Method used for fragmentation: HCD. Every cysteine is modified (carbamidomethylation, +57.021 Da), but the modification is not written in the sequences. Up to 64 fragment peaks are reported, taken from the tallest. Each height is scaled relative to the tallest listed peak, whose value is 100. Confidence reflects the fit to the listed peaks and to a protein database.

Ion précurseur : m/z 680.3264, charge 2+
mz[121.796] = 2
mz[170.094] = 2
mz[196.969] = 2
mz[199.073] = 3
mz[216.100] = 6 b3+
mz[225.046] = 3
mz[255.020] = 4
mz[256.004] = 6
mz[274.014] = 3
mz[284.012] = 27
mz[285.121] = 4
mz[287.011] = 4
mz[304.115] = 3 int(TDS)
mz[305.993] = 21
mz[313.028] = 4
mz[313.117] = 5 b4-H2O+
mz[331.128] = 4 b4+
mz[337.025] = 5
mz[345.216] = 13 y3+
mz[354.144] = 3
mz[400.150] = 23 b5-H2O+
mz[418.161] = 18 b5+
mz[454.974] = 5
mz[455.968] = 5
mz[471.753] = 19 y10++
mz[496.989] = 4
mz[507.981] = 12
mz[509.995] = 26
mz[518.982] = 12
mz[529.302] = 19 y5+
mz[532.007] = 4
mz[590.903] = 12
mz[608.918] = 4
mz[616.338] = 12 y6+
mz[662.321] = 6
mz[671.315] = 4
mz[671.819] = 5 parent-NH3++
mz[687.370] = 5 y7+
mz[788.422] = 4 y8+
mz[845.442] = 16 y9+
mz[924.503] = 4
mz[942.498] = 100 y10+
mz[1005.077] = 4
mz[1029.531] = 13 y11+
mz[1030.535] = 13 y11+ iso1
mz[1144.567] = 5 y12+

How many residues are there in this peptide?
Residues: 15.

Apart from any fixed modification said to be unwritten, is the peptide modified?
No, nothing to report.

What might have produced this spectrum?
GGTDSPGTASPSPTK 0.99

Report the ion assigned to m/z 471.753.
The peak at m/z 471.753 comes from y10++, that is, the last 10 residues (PGTASPSPTK), charge 2+.

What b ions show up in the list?
b3, b4 and b5.